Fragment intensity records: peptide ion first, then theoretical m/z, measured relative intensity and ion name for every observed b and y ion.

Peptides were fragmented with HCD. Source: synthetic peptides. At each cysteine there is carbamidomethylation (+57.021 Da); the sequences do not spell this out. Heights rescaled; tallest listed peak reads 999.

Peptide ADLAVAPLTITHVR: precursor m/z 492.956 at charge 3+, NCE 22
175.119 10 y1
187.071 120 b2
274.187 10 y2
300.155 280 b3
363.716 20 y6++
371.193 150 b4
411.246 30 y3
420.259 10 y7++
468.785 999 y8++
470.261 60 b5
504.303 779 y9++
512.294 70 y4
541.298 20 b6
553.838 729 y10++
589.356 609 y11++
625.378 130 y5
645.898 190 y12++
703.412 40 y13++
726.426 80 y6
839.510 30 y7
936.562 130 y8
1007.600 30 y9

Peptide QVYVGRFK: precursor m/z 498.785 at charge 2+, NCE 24
228.134 70 b2
385.221 50 y6++
391.198 20 b3
425.732 40 b7++
434.756 10 y7++
490.266 999 b4
507.304 110 y4
606.372 70 y5
769.436 240 y6

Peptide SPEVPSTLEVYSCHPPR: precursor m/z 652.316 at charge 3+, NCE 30
175.119 50 y1
185.092 200 b2
272.172 30 y2
314.135 589 b3
369.224 320 y3
377.177 10 y6++
413.203 170 b4
458.708 10 y7++
506.283 50 y4
508.243 20 y8++
510.256 20 b5
572.764 30 y9++
629.306 40 y10++
666.314 40 y5
679.830 60 y11++
723.346 80 y12++
753.346 110 y6
771.872 999 y13++
811.420 10 b8
821.406 100 y14++
885.928 50 y15++
916.409 180 y7
940.462 10 b9
1015.478 110 y8
1144.520 90 y9
1257.604 40 y10
1358.652 20 y11
1445.684 20 y12

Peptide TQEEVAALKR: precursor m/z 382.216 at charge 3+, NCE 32
175.119 370 y1
208.653 40 y3++
230.114 210 b2
244.171 120 y4++
279.690 240 y5++
303.214 280 y2
329.224 150 y6++
359.156 40 b3
393.745 40 y7++
416.298 410 y3
458.267 30 y8++
487.335 709 y4
488.199 50 b4
558.372 999 y5
587.267 10 b5
657.441 350 y6
786.483 100 y7
915.526 20 y8

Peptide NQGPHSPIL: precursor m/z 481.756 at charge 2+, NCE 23
132.102 706 y1
243.109 573 b2
245.186 67 y2
300.130 40 b3
342.239 93 y3
359.667 146 b7++
416.209 626 b8++
424.735 120 y8++
429.271 53 y4
534.242 80 b5
566.330 40 y5
621.274 160 b6
663.382 93 y6
718.327 93 b7
720.404 932 y7
831.411 999 b8
848.462 53 y8